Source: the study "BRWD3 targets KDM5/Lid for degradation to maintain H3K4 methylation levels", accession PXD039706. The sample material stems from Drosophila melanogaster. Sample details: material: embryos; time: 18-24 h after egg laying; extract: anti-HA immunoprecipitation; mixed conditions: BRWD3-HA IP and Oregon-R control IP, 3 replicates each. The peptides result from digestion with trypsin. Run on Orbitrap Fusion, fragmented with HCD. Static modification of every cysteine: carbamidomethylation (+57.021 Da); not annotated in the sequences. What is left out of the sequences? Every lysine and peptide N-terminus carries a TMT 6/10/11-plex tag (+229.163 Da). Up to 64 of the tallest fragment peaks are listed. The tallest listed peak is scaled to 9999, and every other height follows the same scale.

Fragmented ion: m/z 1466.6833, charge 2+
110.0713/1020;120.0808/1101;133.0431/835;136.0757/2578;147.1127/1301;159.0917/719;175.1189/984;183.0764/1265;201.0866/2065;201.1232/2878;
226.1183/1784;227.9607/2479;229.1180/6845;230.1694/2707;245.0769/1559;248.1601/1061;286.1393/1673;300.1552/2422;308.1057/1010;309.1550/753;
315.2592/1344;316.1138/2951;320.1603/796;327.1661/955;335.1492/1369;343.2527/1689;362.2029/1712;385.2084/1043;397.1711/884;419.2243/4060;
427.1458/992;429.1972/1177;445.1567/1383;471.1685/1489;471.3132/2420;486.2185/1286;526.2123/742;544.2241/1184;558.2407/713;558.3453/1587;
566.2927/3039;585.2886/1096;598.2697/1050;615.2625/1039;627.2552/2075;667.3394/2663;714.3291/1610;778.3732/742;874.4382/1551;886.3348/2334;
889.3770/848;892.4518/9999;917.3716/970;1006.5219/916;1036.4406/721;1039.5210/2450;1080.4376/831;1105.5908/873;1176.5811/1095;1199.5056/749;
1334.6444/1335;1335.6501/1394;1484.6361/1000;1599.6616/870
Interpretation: IQSPGYMVIDDIQLEDSGDYECR [99%]
Monoisotopic mass: 2931.3469 Da | Precursor mass error: +1.7 ppm | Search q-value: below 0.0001 | Observed mass: 2931.352 Da | Order not fixed by the main ion series: P4-M7, I9-D10, I12-D16, S17-D19, Y20-E21
Identified fragments: 175.1189: y1 | 335.1492: y2 | 627.2552: y4 | 886.3348: y7 | 1484.6361: y12 | 1599.6616: y13 | 343.2527: b1 | 471.3132: b2 | 558.3453: b3 | 1006.5219: b7 | 1105.5908: b8 | 315.2592: a1 | 133.0431: C(cam) immonium | 136.0757: Y immonium | 230.1694: intact tag